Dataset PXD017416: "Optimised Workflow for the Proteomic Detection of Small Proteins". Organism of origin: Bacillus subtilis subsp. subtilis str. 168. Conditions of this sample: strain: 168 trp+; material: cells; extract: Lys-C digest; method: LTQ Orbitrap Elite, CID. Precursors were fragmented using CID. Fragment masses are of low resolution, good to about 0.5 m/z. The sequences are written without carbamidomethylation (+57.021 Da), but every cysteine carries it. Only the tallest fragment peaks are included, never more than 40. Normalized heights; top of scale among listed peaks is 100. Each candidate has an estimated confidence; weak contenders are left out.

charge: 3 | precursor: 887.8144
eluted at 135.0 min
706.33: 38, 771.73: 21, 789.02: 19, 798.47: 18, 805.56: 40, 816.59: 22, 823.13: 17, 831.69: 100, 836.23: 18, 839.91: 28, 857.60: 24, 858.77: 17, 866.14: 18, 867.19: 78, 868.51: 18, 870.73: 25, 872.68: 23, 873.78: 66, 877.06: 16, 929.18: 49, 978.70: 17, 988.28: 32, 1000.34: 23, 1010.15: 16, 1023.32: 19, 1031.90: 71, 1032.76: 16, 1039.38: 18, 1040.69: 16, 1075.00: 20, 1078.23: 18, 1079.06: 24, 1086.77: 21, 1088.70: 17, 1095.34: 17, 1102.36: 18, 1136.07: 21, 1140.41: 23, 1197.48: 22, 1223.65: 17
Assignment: EIEDISELAPLHNPANIVGIK[Carbamyl]AFK (doubtful)
Precursor neutral mass: 2660.421 Da
Explained peaks:
706.33,y(6)
805.56,y(7)
831.69,y(15)++
867.19,y(16)++
872.68,b(16)++
929.18,b(17)++ or b(8)
978.70,b(18)++
988.28,y(18)++
1000.34,b(9)
1031.90,y(19)++